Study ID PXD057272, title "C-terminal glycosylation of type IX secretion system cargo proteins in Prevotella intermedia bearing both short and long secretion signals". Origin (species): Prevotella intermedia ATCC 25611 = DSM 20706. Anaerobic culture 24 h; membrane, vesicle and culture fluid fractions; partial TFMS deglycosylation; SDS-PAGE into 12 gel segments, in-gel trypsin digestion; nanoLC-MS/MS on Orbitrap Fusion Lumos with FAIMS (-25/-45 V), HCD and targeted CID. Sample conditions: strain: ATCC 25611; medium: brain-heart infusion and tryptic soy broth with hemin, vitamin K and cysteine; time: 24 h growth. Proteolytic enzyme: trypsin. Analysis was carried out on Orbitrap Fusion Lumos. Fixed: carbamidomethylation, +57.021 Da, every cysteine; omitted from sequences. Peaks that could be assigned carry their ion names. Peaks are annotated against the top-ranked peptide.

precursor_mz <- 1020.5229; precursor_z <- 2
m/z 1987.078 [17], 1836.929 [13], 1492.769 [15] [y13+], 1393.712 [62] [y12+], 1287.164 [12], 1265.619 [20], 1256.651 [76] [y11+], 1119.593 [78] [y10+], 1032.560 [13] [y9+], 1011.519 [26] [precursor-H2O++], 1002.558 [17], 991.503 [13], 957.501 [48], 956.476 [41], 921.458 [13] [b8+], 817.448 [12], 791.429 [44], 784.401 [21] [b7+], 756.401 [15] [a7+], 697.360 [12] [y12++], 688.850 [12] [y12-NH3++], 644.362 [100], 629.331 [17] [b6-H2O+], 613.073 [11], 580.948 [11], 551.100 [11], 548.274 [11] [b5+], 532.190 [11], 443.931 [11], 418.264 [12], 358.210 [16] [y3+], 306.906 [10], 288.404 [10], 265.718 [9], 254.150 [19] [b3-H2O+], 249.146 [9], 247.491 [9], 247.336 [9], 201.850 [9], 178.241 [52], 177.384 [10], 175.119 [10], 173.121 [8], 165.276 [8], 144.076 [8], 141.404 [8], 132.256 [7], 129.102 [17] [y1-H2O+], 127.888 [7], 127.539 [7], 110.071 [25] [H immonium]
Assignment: ASLEFVHHSNGALYRPNK [60%]; else ASIEFVHHSNGALYRPNK [25%]
I/L variants: identical fragment masses.
Observed mass: 2039.031 Da